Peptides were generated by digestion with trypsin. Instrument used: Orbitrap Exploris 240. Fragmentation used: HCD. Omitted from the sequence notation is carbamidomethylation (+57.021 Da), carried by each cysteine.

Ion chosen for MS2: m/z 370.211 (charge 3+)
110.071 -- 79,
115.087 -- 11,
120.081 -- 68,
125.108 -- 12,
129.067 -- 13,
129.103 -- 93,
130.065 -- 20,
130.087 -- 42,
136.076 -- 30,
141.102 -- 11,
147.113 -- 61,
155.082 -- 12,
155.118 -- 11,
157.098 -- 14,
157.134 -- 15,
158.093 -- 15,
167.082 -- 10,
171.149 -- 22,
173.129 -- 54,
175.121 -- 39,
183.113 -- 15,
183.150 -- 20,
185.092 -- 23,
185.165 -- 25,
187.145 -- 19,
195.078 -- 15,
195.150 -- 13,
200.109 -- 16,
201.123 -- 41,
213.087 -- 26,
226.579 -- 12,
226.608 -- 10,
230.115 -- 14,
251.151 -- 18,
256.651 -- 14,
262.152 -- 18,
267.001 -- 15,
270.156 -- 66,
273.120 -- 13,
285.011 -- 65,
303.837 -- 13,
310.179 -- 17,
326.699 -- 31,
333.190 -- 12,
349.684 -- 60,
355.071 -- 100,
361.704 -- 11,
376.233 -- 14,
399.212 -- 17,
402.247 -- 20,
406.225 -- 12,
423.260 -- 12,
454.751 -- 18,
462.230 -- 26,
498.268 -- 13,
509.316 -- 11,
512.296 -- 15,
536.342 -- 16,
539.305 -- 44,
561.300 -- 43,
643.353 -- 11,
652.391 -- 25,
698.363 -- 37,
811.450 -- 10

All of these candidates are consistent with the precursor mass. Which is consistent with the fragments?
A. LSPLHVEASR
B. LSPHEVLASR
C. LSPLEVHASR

The answer is A.

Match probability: 99%
Annotated peaks: {"110.07": "Imm-H", "158.09": "y1-NH3", "173.13": "a2", "175.12": "y1", "183.11": "b2-H2O", "201.12": "b2", "262.15": "y2", "333.19": "y3", "349.68": "y6++", "406.23": "y7++", "454.75": "y8++", "462.23": "y4", "498.27": "y9++", "561.30": "y5", "698.36": "y6", "811.45": "y7"}